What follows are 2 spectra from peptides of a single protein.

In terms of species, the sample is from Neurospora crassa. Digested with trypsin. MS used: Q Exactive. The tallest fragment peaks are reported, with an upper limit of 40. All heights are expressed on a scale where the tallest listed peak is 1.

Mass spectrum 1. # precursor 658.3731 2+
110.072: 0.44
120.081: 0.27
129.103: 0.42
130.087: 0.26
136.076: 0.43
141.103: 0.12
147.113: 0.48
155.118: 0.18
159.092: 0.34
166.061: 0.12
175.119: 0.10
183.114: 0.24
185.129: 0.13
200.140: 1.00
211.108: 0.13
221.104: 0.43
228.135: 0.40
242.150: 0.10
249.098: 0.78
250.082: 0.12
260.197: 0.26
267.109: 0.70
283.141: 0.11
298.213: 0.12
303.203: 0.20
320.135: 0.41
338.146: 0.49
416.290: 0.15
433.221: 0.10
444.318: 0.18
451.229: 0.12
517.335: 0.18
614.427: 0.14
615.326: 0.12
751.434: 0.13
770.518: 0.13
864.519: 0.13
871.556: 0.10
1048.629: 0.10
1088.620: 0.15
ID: NLGC(+57.02)TGVAVAILK
Probability: 0.98
Ion assignments:
129.103 → y1-H2O
130.087 → y1-NH3
147.113 → y1
200.140 → a2
211.108 → b2-NH3
228.135 → b2
242.150 → internal AVA
260.197 → y2
298.213 → internal AIL
444.318 → y4
614.427 → y6
770.518 → y8
871.556 → y9
1088.620 → y11
Likely co-fragmented peptide: EHALLAYTLGVK (2+), giving b2 267.109, y3 303.203, b3 338.146, y4 416.290, b4 451.229, y5 517.335, y7 751.434, y8 864.519

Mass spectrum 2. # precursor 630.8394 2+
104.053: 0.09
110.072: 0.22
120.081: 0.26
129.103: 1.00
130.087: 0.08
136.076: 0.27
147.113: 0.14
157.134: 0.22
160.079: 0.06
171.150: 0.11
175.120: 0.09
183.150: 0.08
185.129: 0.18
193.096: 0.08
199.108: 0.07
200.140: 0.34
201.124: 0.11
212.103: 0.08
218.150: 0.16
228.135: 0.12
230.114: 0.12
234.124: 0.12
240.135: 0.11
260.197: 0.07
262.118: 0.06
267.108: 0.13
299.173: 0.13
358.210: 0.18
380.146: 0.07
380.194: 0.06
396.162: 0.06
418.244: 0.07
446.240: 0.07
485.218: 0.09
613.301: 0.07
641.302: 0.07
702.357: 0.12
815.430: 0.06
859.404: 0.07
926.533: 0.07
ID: LANFIHEFAKA
Probability: 0.99
Ion assignments:
110.072 → imm H
120.081 → imm F
157.134 → a2
185.129 → b2
200.140 → y2-H2O
201.124 → y2-NH3
218.150 → y2
299.173 → b3
380.194 → internal IHE
418.244 → y4-H2O
446.240 → b4
485.218 → internal HEFA
702.357 → y6

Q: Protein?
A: phosphoserine transaminase (ser-7, Q7RWH9).

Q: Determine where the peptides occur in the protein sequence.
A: NLGCTGVAVAILK (248-260), LANFIHEFAKA (419-429).

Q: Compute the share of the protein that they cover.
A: The protein has 429 residues and they cover 24 of them (6%).